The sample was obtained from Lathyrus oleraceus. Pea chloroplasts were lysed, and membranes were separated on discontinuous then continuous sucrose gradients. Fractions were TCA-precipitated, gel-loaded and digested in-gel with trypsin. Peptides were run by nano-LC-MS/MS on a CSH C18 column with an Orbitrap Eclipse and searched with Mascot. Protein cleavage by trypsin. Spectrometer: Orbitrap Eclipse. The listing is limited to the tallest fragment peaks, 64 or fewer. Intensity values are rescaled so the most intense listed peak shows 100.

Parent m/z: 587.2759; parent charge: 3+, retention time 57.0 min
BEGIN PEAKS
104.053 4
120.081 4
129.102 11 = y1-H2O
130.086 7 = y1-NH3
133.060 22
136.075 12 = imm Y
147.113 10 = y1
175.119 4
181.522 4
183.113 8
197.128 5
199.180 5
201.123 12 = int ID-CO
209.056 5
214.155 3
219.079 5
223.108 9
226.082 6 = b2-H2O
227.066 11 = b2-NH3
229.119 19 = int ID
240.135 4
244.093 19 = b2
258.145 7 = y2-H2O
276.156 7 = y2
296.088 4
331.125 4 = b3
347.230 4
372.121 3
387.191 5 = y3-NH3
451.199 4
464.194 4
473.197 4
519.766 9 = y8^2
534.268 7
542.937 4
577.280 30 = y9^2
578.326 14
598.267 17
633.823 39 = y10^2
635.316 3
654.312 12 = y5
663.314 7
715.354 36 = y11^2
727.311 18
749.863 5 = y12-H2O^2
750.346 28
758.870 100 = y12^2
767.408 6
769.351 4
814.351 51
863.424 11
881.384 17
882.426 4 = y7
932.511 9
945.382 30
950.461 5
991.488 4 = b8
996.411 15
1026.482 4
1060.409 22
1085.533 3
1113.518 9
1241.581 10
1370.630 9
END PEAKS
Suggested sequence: DQSYIDRLDSYQEK, probability 99%
PTMs: none | Formula: C75H114N20O29 | Calculated monoisotopic mass: 1758.8061 Da | Intensity explained: 47% | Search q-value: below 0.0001 | Residues the ladder does not order: D1-Q2, S10-Q12